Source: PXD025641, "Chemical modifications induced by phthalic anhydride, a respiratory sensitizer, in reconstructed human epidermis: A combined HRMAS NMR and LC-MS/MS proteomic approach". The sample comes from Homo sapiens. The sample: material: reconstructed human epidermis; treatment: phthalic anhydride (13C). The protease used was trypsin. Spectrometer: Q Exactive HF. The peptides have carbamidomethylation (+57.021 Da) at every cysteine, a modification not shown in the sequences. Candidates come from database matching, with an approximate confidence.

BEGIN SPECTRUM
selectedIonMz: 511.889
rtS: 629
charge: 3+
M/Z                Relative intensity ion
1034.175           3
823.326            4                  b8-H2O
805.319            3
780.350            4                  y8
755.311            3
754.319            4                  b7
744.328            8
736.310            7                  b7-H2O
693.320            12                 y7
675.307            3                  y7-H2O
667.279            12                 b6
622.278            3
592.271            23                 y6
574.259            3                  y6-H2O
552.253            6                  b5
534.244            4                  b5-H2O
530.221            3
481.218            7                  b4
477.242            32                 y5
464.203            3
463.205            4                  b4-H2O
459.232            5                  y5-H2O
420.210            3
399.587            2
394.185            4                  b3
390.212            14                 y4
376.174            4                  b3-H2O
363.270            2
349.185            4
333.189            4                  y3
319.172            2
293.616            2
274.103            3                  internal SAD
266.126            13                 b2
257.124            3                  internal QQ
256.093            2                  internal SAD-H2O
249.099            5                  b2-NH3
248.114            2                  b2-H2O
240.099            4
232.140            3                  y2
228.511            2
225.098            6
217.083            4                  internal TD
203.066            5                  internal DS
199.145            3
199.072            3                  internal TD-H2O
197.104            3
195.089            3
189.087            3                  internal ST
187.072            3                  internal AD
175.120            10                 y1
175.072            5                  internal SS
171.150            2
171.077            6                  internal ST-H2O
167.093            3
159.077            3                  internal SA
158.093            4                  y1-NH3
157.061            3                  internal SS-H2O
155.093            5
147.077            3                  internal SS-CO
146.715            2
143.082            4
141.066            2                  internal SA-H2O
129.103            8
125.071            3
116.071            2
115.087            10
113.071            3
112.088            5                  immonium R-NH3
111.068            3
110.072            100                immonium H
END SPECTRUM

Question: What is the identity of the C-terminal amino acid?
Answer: Arginine, written R.

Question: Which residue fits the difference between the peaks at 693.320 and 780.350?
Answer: The peaks are 87.030 apart, matching serine (S) with residue mass 87.032.

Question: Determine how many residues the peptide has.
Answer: A total of 15 residues.

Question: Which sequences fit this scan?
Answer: HQQSADSSTDSGTGR - almost certain, 99%

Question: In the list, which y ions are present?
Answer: y1, y2, y3, y4, y5, y6, y7 and y8.